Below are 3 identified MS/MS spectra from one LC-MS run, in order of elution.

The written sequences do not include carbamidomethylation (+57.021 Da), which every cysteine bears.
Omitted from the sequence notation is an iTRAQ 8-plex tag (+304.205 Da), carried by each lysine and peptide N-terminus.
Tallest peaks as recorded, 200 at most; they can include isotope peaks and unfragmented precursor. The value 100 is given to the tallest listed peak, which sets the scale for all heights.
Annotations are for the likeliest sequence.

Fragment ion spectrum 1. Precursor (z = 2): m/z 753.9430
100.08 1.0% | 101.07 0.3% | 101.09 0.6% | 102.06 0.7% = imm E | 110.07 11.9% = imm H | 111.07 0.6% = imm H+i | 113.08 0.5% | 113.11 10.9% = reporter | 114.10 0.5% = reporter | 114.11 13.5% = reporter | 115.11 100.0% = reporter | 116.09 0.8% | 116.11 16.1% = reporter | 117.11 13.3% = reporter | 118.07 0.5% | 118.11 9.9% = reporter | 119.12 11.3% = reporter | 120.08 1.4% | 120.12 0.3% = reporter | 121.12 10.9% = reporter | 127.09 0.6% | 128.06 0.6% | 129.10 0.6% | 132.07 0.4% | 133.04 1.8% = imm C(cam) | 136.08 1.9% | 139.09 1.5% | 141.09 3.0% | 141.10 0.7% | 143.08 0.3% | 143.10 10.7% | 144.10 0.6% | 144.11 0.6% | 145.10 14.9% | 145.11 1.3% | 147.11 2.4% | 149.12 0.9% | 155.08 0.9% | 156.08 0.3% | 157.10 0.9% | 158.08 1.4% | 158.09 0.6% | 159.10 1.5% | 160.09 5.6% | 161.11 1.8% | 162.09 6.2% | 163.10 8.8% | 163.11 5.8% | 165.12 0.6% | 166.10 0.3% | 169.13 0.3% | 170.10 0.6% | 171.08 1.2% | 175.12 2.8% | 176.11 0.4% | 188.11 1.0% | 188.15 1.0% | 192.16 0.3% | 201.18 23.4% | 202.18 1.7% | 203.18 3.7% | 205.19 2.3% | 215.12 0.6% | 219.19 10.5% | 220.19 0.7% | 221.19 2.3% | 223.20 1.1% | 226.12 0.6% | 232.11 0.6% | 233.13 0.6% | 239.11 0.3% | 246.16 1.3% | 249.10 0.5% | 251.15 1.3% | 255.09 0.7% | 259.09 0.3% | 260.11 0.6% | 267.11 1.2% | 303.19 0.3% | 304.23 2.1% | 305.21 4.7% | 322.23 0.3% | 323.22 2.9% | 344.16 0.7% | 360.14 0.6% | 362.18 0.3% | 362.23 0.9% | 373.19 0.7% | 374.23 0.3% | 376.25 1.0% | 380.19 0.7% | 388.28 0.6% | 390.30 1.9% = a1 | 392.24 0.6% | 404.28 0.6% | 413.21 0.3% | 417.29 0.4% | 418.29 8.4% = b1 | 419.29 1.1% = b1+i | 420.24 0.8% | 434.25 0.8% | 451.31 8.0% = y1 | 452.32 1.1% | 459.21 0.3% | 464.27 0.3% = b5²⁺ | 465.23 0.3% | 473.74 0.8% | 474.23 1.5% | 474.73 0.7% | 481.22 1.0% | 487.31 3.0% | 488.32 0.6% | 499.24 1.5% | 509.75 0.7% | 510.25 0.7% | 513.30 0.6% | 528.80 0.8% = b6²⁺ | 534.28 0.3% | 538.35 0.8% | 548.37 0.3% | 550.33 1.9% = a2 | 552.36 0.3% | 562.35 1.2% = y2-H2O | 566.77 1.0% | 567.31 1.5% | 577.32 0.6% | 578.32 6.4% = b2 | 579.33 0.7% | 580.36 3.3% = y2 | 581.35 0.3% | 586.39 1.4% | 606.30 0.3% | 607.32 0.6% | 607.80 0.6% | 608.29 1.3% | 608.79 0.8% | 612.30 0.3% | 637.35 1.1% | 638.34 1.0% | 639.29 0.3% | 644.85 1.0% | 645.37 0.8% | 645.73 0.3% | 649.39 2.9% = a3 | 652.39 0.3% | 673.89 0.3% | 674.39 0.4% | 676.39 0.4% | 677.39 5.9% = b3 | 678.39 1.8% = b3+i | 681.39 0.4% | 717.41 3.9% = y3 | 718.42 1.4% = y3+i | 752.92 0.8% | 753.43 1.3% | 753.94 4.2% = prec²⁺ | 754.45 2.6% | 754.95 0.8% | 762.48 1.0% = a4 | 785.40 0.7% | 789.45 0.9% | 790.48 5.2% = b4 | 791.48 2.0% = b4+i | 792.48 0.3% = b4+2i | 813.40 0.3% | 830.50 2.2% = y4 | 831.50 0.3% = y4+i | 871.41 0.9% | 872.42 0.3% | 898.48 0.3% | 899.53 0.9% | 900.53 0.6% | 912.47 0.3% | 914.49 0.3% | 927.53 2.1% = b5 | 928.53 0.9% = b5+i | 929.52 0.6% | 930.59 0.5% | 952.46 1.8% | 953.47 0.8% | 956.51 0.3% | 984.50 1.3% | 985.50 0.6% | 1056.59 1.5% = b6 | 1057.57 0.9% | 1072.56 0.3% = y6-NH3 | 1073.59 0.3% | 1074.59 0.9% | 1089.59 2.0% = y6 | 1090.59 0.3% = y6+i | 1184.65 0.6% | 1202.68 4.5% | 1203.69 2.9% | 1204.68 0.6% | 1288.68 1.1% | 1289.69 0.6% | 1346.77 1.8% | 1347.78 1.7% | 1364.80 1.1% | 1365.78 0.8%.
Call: LCVLHEK
Reliability: almost certain, 99%
Also possible: none found
Modified residues: only the fixed ones | Precursor error: -9.0 ppm | Precursor neutral mass: 1505.871 Da

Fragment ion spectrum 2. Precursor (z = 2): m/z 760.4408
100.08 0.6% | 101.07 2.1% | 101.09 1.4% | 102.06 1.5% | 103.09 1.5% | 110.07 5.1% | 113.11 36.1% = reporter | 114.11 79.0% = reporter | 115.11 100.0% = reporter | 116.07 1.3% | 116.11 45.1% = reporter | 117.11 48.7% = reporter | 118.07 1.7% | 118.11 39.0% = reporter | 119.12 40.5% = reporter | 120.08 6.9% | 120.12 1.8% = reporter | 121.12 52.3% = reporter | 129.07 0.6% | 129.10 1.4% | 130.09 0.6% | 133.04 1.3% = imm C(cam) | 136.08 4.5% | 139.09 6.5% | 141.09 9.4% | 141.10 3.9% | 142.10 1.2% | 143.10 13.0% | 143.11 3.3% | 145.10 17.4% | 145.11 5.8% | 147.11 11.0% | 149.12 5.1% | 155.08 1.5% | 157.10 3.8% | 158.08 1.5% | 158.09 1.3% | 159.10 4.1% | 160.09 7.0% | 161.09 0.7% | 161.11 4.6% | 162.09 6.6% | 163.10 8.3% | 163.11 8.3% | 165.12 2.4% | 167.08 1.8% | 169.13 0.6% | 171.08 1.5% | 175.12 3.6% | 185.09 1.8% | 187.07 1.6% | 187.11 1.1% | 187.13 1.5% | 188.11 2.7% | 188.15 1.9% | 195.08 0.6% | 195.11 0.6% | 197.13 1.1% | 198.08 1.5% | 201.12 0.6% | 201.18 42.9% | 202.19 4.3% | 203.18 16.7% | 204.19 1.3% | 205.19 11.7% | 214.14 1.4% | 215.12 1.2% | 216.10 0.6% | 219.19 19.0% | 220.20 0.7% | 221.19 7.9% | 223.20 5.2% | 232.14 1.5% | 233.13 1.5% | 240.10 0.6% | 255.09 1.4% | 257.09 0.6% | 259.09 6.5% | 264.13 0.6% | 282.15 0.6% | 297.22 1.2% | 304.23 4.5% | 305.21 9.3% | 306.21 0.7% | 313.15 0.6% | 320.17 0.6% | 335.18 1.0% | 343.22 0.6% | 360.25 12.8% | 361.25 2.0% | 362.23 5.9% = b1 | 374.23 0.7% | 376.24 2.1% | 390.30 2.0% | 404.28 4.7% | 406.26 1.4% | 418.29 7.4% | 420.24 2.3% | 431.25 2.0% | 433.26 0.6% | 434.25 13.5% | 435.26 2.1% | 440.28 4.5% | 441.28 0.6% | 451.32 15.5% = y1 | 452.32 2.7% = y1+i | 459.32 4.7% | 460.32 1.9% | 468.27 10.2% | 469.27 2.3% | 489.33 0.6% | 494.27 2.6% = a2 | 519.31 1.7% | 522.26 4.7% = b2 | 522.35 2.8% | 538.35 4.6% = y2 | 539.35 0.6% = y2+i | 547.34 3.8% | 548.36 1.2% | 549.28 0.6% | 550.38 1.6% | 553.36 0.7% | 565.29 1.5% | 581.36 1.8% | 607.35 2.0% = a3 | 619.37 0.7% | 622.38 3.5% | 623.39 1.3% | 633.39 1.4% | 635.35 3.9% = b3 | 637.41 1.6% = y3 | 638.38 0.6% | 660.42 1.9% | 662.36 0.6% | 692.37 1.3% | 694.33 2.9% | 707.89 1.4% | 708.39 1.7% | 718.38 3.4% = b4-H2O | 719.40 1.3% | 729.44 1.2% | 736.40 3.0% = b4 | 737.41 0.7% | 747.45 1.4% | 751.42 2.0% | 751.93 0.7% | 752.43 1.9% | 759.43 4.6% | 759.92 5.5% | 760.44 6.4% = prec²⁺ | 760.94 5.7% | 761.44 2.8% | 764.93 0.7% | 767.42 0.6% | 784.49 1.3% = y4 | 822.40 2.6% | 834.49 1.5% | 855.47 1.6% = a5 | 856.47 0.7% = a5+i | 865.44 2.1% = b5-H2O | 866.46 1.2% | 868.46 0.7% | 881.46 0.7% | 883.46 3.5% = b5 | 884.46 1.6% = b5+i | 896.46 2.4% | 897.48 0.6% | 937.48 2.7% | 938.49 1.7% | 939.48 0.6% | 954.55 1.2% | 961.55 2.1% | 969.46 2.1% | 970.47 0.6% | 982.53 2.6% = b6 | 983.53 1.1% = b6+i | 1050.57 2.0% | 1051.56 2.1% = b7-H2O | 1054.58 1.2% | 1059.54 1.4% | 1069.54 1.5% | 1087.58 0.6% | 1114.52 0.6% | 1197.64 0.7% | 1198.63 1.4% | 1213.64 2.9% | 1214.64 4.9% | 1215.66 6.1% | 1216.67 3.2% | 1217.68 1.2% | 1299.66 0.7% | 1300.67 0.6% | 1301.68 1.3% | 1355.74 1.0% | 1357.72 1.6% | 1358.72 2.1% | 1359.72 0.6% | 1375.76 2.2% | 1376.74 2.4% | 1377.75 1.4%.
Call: GCLTFVSK
Reliability: highly likely, 90%
Also possible: none found
Modified residues: only the fixed ones | Precursor error: -1.3 ppm | Organism: Homo sapiens | Precursor neutral mass: 1518.867 Da

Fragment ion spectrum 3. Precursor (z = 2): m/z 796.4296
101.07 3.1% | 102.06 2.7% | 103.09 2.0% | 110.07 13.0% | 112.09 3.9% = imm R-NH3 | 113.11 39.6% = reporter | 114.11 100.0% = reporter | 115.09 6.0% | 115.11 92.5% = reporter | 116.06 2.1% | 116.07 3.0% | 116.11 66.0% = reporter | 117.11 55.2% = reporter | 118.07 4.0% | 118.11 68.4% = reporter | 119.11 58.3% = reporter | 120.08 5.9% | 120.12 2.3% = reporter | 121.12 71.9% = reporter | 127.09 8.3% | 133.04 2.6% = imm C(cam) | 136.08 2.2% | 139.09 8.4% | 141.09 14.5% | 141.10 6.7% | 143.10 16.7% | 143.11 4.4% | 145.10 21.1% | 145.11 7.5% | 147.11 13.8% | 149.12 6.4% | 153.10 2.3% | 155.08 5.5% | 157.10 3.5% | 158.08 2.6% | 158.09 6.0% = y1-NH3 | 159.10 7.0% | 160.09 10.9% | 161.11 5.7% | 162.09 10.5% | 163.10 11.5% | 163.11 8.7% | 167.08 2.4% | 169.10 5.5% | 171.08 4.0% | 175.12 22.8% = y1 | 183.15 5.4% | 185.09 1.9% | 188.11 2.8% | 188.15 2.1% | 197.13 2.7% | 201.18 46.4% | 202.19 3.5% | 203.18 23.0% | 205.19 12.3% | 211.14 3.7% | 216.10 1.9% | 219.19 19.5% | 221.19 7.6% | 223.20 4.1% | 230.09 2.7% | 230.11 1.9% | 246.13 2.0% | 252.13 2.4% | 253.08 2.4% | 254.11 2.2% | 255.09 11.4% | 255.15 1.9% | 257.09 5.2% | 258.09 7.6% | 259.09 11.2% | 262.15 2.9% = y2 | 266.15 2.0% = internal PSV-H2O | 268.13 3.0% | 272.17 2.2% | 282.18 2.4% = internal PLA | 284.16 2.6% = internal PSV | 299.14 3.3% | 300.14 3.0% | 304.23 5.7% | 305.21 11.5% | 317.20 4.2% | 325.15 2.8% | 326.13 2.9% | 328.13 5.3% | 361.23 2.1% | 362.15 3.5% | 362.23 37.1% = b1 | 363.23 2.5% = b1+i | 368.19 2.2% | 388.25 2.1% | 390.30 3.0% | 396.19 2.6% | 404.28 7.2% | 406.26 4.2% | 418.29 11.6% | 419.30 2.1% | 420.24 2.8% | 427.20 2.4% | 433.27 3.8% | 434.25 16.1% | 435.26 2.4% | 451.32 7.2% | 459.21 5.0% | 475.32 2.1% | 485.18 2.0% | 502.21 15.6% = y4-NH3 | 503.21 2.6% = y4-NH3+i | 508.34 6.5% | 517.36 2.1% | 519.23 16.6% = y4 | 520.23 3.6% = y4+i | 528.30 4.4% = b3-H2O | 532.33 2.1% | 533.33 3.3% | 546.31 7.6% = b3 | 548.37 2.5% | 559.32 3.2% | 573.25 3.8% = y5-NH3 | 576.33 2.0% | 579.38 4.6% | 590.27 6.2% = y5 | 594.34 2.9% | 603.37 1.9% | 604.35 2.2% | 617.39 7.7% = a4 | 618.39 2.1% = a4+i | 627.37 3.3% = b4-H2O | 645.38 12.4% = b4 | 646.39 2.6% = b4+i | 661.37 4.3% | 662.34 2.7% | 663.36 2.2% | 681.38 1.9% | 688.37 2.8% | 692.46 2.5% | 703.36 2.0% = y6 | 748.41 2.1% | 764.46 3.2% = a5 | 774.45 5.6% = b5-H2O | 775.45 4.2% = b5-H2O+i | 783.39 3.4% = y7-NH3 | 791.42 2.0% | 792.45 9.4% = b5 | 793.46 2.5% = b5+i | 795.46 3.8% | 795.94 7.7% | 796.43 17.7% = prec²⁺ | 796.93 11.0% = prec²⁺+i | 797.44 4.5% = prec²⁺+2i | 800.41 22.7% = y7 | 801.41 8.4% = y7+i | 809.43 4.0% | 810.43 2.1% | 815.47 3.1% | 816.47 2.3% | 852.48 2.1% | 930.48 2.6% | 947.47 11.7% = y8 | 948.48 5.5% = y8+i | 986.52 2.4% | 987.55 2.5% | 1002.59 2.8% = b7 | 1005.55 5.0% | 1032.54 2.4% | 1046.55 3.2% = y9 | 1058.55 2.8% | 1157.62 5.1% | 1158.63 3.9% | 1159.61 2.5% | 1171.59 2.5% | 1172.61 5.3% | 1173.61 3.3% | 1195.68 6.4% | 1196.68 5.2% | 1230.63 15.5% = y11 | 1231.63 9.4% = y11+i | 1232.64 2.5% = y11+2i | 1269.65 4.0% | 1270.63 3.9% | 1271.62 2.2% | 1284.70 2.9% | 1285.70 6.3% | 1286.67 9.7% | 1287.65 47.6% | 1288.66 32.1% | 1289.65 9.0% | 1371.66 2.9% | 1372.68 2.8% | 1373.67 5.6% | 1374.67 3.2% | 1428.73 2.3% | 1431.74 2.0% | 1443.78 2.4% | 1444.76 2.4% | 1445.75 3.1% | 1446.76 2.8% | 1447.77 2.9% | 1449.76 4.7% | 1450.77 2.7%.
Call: GPSVFPLAPCSR
Reliability: almost certain, 99%
Also possible: none found
Modified residues: only the fixed ones | Precursor error: -3.0 ppm | Precursor neutral mass: 1590.845 Da

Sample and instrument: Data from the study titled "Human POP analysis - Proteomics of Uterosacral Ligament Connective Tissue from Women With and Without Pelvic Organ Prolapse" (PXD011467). The sample originates from Homo sapiens. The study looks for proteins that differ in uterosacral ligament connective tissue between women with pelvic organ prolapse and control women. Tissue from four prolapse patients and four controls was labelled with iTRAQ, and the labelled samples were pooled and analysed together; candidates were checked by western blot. The peptides result from digestion with trypsin. Data were collected on Q Exactive.